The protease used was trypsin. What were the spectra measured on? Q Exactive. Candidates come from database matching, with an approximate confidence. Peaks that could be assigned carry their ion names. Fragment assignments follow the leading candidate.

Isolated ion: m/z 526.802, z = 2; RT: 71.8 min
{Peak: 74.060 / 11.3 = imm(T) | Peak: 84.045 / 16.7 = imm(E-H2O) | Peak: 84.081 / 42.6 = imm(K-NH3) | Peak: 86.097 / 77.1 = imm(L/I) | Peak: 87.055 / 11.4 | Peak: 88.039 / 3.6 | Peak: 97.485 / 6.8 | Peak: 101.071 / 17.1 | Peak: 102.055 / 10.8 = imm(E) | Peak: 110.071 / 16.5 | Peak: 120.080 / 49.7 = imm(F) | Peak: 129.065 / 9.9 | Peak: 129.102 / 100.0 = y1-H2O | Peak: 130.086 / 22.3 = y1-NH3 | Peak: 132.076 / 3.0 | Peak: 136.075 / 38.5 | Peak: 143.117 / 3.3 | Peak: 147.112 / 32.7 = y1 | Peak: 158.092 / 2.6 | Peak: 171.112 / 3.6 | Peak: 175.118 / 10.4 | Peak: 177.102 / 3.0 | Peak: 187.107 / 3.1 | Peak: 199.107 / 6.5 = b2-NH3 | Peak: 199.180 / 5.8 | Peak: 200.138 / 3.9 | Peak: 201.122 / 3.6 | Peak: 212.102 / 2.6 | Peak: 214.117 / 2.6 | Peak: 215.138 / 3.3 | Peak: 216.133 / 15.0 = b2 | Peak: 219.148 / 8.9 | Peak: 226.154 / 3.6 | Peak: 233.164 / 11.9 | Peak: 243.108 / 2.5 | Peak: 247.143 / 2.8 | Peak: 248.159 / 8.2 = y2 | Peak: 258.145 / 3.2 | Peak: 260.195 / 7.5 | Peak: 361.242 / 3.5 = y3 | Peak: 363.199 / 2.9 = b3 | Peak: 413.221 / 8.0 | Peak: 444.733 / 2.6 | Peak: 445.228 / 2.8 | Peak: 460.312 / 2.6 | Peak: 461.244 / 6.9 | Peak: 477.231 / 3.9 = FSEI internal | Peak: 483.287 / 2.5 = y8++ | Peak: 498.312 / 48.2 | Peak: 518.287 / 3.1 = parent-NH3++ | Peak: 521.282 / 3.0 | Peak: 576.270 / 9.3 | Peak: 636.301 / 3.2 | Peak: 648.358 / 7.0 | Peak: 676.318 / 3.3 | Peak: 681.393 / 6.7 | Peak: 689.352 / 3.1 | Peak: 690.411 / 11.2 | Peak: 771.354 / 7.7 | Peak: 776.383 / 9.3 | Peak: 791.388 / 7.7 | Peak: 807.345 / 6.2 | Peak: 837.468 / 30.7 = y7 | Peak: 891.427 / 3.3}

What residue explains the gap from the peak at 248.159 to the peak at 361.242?
For a gap of 113.083, the match is leucine or isoleucine (L/I), with residue mass 113.084.

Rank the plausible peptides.
SKFSEILTK
Confidence in the match: almost certain, 99%
Other candidates: n/a

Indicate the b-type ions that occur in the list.
b2 and b3.

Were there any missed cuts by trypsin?
Number missed: 1, directly after K2.